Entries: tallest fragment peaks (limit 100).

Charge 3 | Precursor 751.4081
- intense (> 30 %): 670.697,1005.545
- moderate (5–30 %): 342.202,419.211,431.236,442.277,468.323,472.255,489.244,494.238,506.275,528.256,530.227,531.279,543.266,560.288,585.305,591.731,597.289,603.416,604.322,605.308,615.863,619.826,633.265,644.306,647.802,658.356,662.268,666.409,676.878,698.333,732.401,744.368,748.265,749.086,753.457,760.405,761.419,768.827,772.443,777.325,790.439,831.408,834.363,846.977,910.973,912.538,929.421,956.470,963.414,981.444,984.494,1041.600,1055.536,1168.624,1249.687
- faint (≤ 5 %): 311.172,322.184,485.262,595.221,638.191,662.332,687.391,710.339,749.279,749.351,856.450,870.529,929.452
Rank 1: LEPGYLGAVLALAELHLMEGR [0.90]
Calculated mass: 2251.2035 Da
Mass error: -0.4 ppm
Share of listed intensity explained: 32%
Bond coverage: 8 of 20
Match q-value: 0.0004
Observed mass: 2251.202 Da
Labelled peaks:
| m/z | ion |
|---|---|
| 605.31 | y5 |
| 670.70 | y19(3+) |
| 676.88 | y12(2+) |
| 790.44 | y15(2+) |
| 846.98 | y16(2+) |
| 984.49 | y8 |
| 1005.55 | y19(2+) |
| 1055.54 | y9 |
| 1168.62 | y10 |

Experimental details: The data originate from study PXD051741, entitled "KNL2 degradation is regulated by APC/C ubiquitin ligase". organism=Arabidopsis thaliana. The sample: extract: IgG bead affinity purification, in-gel tryptic digest. Digestion enzyme: trypsin. What were the spectra measured on? maXis.